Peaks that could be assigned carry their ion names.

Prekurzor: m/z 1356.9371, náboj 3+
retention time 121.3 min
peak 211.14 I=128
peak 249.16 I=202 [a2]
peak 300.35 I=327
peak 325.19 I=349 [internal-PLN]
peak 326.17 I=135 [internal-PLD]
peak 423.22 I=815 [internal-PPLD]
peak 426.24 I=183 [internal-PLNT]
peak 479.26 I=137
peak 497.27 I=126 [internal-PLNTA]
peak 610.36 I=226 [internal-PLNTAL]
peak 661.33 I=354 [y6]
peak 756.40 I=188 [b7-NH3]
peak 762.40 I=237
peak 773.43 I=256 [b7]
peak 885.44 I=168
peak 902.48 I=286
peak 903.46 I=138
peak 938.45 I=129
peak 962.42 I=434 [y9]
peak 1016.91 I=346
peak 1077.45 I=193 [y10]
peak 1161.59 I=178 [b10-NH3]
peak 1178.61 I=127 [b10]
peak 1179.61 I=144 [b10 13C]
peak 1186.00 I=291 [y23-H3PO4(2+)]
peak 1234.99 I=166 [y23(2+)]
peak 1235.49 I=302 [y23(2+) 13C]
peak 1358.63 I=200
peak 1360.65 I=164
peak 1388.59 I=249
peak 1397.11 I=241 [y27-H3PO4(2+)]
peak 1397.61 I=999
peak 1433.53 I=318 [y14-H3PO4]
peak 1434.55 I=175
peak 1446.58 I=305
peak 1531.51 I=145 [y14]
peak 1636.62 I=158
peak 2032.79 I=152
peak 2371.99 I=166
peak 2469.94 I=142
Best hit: YLPLNTALYEPPLDPELPALDSDGDS[+79.9663]DDGEDGRGDEK - 55%; alternatively anything else - 45%
Measured neutral mass: 4067.789 Da

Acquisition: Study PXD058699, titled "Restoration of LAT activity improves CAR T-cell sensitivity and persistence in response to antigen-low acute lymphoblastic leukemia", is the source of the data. Sample: Homo sapiens. The sample: strain: Jurkat (CD22BBz CAR clone) co-incubated with NALM6; material: cells; time: 15 min co-incubation; extract: phosphopeptides (TiO2 and Fe-NTA enrichment); fraction: high pH fraction 11. The digest was prepared with trypsin. Peptides were fragmented with HCD and the spectra were recorded on Q Exactive HF-X.